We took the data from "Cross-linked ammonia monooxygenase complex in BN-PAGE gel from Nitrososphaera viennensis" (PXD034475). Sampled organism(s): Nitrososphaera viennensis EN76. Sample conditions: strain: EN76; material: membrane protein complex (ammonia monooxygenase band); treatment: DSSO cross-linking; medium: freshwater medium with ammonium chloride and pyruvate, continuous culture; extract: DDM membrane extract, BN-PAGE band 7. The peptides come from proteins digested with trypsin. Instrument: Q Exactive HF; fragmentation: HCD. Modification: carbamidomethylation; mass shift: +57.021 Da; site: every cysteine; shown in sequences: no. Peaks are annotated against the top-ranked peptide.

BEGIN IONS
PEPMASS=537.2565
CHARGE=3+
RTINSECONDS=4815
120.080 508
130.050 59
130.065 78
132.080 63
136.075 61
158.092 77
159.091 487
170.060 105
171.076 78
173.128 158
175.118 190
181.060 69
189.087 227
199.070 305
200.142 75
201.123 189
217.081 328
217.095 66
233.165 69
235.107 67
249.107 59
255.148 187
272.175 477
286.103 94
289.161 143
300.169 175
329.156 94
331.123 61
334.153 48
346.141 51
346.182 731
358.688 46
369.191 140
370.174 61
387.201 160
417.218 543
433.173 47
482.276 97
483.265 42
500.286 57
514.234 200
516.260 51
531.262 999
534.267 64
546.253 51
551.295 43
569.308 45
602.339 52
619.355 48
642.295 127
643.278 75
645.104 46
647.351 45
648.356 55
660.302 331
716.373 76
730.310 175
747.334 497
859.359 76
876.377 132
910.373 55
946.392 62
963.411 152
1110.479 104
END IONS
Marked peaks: 175.118 (y1 +R); 289.161 (y2 +N); 346.182 (y3 +G); 417.218 (y4 +A); 531.262 (y5 +N); 660.302 (y6 +E); 747.334 (y7 +S); 876.377 (y8 +E); 963.411 (y9 +S); 1110.479 (y10 +F); 300.169 (b2 +WL); 387.201 (b3 +S); 500.286 (b4 +L); 647.351 (b5 +F); 158.092 (y1-NH3); 329.156 (y3-NH3); 514.234 (y5-NH3); 642.295 (y6-H2O); 643.278 (y6-NH3); 730.310 (y7-NH3); 859.359 (y8-NH3); 946.392 (y9-NH3); 369.191 (b3-H2O); 482.276 (b4-H2O); 716.373 (b6-H2O); 272.175 (a2); 619.355 (a5); 173.128 (int(LS-CO)); 189.087 (int(SE-CO)); 199.070 (int(SE-H2O)); 201.123 (int(LS)); 217.081 (int(SE)); 217.095 (int(FS-H2O)); 235.107 (int(FS)); 331.123 (int(SEN)); 120.080 (Imm-F); 159.091 (Imm-W)
Likeliest peptide: WLSLFSESENAGNR, 0.99
Explained intensity: 83%
Protein match: Ammonia monooxygenase subunit B (amoB, A0A060HVN7)
Neutral mass: 1608.748 Da
Termini: one end was not made by the enzyme